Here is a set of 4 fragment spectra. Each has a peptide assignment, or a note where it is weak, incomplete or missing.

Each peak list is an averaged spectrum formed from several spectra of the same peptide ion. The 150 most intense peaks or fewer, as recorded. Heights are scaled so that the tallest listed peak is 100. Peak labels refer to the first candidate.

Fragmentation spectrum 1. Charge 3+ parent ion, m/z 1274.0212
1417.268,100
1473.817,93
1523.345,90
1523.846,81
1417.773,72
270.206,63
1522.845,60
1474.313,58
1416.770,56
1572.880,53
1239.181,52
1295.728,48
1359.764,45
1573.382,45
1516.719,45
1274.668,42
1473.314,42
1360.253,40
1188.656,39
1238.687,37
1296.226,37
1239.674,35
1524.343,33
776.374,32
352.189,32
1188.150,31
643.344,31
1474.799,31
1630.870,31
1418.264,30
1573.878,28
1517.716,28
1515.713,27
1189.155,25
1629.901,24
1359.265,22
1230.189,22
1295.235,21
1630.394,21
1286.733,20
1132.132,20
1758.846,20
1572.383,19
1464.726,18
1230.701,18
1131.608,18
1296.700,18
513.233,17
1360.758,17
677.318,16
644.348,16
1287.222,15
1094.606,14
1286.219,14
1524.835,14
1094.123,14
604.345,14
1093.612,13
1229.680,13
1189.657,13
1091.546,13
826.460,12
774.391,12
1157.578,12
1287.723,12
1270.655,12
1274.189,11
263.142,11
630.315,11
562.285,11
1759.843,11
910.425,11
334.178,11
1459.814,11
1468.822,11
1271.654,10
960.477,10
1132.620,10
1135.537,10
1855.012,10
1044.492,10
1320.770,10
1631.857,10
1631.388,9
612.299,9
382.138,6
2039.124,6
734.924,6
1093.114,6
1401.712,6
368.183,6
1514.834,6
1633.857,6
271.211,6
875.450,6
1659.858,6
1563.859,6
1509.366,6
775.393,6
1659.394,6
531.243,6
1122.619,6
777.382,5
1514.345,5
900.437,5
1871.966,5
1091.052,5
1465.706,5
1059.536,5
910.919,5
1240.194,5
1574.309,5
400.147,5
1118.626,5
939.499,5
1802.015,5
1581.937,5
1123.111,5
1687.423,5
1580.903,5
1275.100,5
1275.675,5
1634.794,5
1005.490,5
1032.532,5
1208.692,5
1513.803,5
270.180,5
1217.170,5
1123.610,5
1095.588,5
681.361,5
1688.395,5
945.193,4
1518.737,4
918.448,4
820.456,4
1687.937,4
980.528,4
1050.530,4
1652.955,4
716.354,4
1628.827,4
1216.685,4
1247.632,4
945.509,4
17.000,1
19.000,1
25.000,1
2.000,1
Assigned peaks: 562.285 y7, 604.345 b11^2, 677.318 y8, 776.374 y9, 777.382 y9 iso1, 875.450 y10, 1032.532 y21-H2O^2, 1094.606 b10, 1122.619 b21-H2O^2, 1123.111 b21-H2O^2 iso1, 1123.610 b21-H2O^2 iso2, 1131.608 b21^2, 1188.150 b22^2, 1188.656 b22^2 iso1, 1189.155 b22^2 iso2, 1189.657 b22^2 iso3, 1229.680 b23-H2O^2, 1230.189 b23-NH3^2, 1230.701 b23-NH3^2 iso1, 1238.687 b23^2, 1239.181 b23^2 iso1, 1239.674 b23^2 iso2, 1240.194 b23^2 iso3, 1286.219 b24-H2O^2, 1286.733 b24-H2O^2 iso1, 1287.222 b24-H2O^2 iso2, 1287.723 b24-H2O^2 iso3, 1295.235 b24^2, 1295.728 b24^2 iso1, 1296.226 b24^2 iso2, 1320.770 b12, 1359.265 b25^2, 1359.764 b25^2 iso1, 1360.253 b25^2 iso2, 1360.758 b25^2 iso3, 1416.770 b26^2, 1417.268 b26^2 iso1, 1417.773 b26^2 iso2, 1418.264 b26^2 iso3, 1473.314 b27^2, 1473.817 b27^2 iso1, 1474.313 b27^2 iso2, 1474.799 b27^2 iso3, 1514.345 b28-NH3^2, 1514.834 b28-NH3^2 iso1, 1522.845 b28^2, 1523.345 b28^2 iso1, 1523.846 b28^2 iso2, 1524.343 b28^2 iso3, 1572.383 b29^2, 1572.880 b29^2 iso1, 1573.382 b29^2 iso2, 1573.878 b29^2 iso3, 1580.903 b14, 1629.901 b30^2, 1630.394 b30^2 iso1, 1630.870 b30^2 iso2, 1631.388 b30^2 iso3
Proposed peptide: IARPQEIANTILFLASDLASHITLQDIVVDGGSTLGA, 0.90
Share of listed intensity explained: 66%
Backbone bonds with an ion: 14 of 36
Protein: 2,3-dihydro-2,3-dihydroxybenzoate dehydrogenase (entA, P15047)
Protein positions: 212-248

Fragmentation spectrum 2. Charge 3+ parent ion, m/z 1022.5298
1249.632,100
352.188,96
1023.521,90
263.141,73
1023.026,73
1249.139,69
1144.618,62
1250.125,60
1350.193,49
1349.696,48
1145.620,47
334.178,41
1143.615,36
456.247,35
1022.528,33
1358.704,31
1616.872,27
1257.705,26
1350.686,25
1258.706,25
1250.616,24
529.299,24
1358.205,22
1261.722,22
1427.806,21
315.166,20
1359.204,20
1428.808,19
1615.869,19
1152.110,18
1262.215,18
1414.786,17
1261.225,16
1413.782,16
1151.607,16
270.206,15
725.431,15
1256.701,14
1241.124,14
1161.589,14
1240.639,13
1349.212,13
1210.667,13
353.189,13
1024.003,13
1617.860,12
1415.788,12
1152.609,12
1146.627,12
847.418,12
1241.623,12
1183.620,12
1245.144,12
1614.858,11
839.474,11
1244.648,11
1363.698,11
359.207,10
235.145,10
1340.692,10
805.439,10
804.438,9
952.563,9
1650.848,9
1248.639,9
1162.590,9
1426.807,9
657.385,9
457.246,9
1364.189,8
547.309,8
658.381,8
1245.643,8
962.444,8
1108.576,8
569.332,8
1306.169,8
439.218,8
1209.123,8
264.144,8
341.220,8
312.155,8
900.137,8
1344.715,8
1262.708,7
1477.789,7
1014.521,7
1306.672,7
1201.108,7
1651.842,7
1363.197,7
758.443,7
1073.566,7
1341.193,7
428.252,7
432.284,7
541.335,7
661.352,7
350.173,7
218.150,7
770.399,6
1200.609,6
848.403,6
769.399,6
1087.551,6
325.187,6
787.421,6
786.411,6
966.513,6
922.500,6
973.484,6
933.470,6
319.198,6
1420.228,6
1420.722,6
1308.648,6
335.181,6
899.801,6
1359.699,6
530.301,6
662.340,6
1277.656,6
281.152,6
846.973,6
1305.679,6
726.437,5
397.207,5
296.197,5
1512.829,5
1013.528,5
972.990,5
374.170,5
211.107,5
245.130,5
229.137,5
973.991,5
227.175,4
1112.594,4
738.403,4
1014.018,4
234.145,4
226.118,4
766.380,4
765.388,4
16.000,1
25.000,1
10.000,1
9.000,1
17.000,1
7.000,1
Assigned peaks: 211.107 b2-NH3, 218.150 y2, 226.118 internal PGA, 315.166 internal GGTV, 319.198 y3, 325.187 internal PGAV, 341.220 b3, 428.252 a4, 432.284 y4, 439.218 b4-NH3, 456.247 b4, 457.246 b4 iso1, 529.299 y5-H2O, 530.301 y5-H2O iso1, 541.335 a5, 547.309 y5, 569.332 b5, 662.340 y6, 847.418 y8, 962.444 y9, 1022.528 p^3, 1200.609 y24^2, 1201.108 y24^2 iso1, 1249.139 y25^2, 1249.632 y25^2 iso1, 1250.125 y25^2 iso2, 1250.616 y25^2 iso3, 1305.679 y26^2, 1306.169 y26^2 iso1, 1306.672 y26^2 iso2, 1308.648 b26-H2O^2, 1363.197 y27^2, 1363.698 y27^2 iso1, 1364.189 y27^2 iso2
Proposed peptide: INLDIPGAVAQALREDLGGTVDANN(deam)DITAK, 0.45 / INLDIPGAVAQALREDLGGTVDAN(deam)NDITAK, 0.40
Localization is not certain.
Protein: Nicotinate-nucleotide pyrophosphorylase [carboxylating] (nadC, P30011)
Protein positions: 19-48

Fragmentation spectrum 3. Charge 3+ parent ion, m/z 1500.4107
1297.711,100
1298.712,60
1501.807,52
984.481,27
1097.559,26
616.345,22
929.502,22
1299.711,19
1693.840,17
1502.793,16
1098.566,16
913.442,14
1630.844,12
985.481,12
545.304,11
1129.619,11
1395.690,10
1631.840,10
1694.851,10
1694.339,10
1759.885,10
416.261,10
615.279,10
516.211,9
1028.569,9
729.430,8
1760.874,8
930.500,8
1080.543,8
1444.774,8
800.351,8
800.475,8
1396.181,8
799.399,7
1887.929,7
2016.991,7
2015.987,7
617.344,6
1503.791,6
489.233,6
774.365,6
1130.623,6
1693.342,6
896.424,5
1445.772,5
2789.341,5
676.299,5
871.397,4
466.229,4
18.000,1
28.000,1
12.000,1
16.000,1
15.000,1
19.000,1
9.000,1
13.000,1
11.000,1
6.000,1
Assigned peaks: 416.261 y3, 489.233 internal PLYD, 545.304 y4, 616.345 y5, 617.344 y5 iso1, 729.430 y6, 800.475 y7, 929.502 y8, 930.500 y8 iso1, 1028.569 y9, 1129.619 y10, 1130.623 y10 iso1, 1297.711 y12, 1298.712 y12 iso1, 1299.711 y12 iso2, 1444.774 y13, 1445.772 y13 iso1, 1630.844 y15, 1631.840 y15 iso1, 1693.342 y31^2, 1693.840 b17-NH3, 1694.851 b17-NH3 iso1, 1759.885 y16, 1760.874 y16 iso1, 1887.929 y17, 2015.987 y18, 2016.991 y18 iso1, 2789.341 y25
Proposed peptide: IAPASM(ox)EVN(deam)ALPSIADIPLYDADVQQEEGFPATVEALAEQIR, 0.90
Share of listed intensity explained: 61%
Backbone bonds with an ion: 16 of 41
Protein: Quinone reductase (chrR, P0AGE6)
Protein positions: 30-71

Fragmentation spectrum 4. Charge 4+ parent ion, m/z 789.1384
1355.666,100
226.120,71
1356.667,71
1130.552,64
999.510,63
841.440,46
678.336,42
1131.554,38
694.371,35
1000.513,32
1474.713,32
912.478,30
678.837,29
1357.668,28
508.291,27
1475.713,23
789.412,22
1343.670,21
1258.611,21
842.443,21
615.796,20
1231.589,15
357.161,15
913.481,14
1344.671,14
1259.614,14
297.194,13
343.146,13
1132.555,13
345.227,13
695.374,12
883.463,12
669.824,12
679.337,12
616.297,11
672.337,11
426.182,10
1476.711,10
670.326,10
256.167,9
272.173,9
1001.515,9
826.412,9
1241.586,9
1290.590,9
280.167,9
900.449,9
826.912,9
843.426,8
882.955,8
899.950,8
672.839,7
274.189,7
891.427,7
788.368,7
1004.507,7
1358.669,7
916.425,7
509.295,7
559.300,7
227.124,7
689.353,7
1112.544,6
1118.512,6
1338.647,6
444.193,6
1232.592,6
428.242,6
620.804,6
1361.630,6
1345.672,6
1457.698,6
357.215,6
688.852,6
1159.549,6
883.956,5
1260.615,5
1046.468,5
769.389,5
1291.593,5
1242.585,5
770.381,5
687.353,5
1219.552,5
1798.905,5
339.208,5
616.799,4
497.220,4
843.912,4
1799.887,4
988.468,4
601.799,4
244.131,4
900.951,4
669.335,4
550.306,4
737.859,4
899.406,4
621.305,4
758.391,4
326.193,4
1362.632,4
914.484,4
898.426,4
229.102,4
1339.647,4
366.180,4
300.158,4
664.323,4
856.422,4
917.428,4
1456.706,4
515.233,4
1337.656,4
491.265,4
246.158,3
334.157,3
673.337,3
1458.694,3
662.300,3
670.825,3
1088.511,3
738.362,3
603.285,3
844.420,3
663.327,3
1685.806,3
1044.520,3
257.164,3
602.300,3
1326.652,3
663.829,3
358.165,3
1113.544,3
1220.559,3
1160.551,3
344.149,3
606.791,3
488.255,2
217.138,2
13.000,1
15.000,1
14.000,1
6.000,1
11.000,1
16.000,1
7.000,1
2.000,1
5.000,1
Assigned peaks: 226.120 internal PQ, 227.124 internal PQ iso1, 229.102 internal MP, 244.131 internal AAT, 256.167 b3, 257.164 y2-NH3, 274.189 y2, 300.158 internal GEI, 334.157 internal FW, 339.208 b4-H2O, 343.146 internal MPN, 344.149 internal MPN iso1, 345.227 y3, 357.161 internal PQM, 357.215 b4, 358.165 internal PQM iso1, 444.193 internal PQMS, 488.255 b5, 491.265 y4-NH3, 497.220 internal FWY, 508.291 y4, 509.295 y4 iso1, 515.233 internal PQMSA, 550.306 internal PNIPQ, 603.285 b6, 606.791 b12-H2O^2, 615.796 b12^2, 616.297 b12^2 iso1, 616.799 b12^2 iso2, 620.804 y10-H2O^2, 621.305 y10-H2O^2 iso1, 662.300 internal PQMSAF, 663.327 b13-H2O^2, 663.829 b13-H2O^2 iso1, 664.323 b13-H2O^2 iso2, 669.335 y11-H2O^2, 669.824 y11-NH3^2, 670.326 y11-NH3^2 iso1, 670.825 y11-NH3^2 iso2, 672.337 b13^2, 672.839 b13^2 iso1, 673.337 b13^2 iso2, 678.336 y11^2, 678.837 y11^2 iso1, 679.337 y11^2 iso2, 694.371 y5, 695.374 y5 iso1, 737.859 b14^2, 738.362 b14^2 iso1, 841.440 y6, 842.443 y6 iso1, 899.406 b9-NH3, 899.950 b17^2, 900.449 b17^2 iso1, 900.951 b17^2 iso2, 912.478 y7, 913.481 y7 iso1, 914.484 y7 iso2, 916.425 b9, 917.428 b9 iso1, 999.510 y8, 1000.513 y8 iso1, 1001.515 y8 iso2, 1044.520 b10, 1112.544 y9-H2O, 1113.544 y9-H2O iso1, 1130.552 y9, 1131.554 y9 iso1, 1132.555 y9 iso2, 1241.586 y10-NH3, 1242.585 y10-NH3 iso1, 1258.611 y10, 1259.614 y10 iso1, 1260.615 y10 iso2, 1326.652 b13-NH3, 1337.656 y11-H2O, 1338.647 y11-NH3, 1339.647 y11-NH3 iso1, 1343.670 b13, 1344.671 b13 iso1, 1345.672 b13 iso2, 1355.666 y11, 1356.667 y11 iso1, 1357.668 y11 iso2, 1358.669 y11 iso3, 1456.706 b14-H2O, 1457.698 b14-H2O iso1, 1458.694 b14-H2O iso2, 1474.713 b14, 1475.713 b14 iso1, 1476.711 b14 iso2, 1685.806 b16, 1798.905 b17, 1799.887 b17 iso1
Proposed peptide: IAATMDNAQKGEIMPNIPQMSAFWYAVR, 0.99
Share of listed intensity explained: 81%
Backbone bonds with an ion: 20 of 27

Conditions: The sample is from Escherichia coli. The experiment used HCD for fragmentation.